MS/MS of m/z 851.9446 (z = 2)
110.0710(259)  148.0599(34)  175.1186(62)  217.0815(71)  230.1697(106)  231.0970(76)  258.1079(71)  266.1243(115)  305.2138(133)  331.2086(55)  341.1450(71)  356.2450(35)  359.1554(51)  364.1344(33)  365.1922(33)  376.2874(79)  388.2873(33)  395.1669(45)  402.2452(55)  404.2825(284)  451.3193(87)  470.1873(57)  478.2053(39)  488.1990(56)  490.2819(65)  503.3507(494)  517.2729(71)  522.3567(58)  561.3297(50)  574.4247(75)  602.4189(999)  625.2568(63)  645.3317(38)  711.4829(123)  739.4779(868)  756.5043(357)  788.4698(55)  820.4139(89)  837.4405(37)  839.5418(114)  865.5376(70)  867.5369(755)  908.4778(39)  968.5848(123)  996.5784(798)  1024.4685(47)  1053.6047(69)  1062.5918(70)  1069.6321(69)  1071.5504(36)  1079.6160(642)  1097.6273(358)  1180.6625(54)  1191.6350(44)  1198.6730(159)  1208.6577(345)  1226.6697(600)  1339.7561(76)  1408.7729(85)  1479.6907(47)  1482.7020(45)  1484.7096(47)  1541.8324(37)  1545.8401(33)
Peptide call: [+304.2071]-VVVHQETEISEE
P(correct): 99%
Modified residues: a TMTpro tag on the N-terminus; Chemical formula: C67[13C]7H120N16[15N]2O27; Theoretical neutral mass: 1701.8746 Da; Mass error: +0.0 ppm; Explained intensity: 80%; Bonds covered: 10 of 11; Source protein: Protein 4.1 (Epb41, P48193); Protein's organism: Mus musculus
Peak identities:
110.0710 → immonium H
148.0599 → y_1
217.0815 → int. SE
231.0970 → int. ET
258.1079 → int. QE
266.1243 → int. HQ
305.2138 → whole tag
341.1450 → int. QET-H2O
359.1554 → int. QET
364.1344 → y_3
365.1922 → int. VHQ
376.2874 → a_1
395.1669 → int. HQE
404.2825 → b_1
488.1990 → int. QETE
490.2819 → b_6-NH3++
503.3507 → b_2
574.4247 → a_3
602.4189 → b_3
711.4829 → a_4
739.4779 → b_4
839.5418 → a_5
867.5369 → b_5
968.5848 → a_6
996.5784 → b_6
1069.6321 → a_7
1079.6160 → b_7-H2O
1097.6273 → b_7
1198.6730 → a_8
1208.6577 → b_8-H2O
1226.6697 → b_8
1339.7561 → b_9
1408.7729 → b_10-H2O

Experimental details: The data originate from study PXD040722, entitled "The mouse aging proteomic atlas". The sample originates from Mus musculus. Sample conditions: strain: C57BL/6J; genotype: wild type; mixed in run: ages 6, 15, 24 and 30 months. The enzyme used for digestion was trypsin. The measurements were made on Orbitrap Fusion Lumos.